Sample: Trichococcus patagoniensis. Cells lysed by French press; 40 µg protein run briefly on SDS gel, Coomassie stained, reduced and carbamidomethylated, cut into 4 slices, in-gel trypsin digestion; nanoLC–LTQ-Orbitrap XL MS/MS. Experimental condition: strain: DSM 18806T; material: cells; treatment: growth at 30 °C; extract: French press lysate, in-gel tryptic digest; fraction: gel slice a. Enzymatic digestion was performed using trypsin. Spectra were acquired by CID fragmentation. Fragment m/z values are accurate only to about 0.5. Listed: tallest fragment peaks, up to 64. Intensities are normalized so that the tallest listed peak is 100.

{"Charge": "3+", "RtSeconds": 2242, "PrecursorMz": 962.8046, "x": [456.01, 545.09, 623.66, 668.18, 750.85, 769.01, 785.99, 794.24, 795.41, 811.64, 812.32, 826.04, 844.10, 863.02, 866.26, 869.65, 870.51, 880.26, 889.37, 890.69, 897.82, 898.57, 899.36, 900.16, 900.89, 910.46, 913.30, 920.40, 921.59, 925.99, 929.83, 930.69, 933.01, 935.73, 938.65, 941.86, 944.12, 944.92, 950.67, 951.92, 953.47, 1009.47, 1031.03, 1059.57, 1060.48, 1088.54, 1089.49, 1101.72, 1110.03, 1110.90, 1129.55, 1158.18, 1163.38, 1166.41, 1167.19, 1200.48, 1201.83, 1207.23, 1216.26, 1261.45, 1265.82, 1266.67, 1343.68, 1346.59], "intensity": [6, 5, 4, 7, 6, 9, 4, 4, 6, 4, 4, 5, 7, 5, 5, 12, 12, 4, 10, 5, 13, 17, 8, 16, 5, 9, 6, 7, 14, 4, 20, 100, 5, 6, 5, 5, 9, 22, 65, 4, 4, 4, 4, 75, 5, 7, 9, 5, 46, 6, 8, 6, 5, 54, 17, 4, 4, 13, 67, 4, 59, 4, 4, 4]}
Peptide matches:
  AEGVVVLTGM[Oxidation]NTEVGHIANM[Oxidation]LQNAEEK - fairly confident, 90%
Share of listed intensity explained: 39% | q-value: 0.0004
Explained peaks:
1059.57  y19 2+
1216.26  y22 2+
1265.82  y23 2+
1166.41  y21 2+
1110.03  y20 2+
1207.23  y22-H2O 2+
897.82  b18 2+
889.37  b18-H2O 2+ or b18-NH3 2+
1031.03  y18 2+
1343.68  y25 2+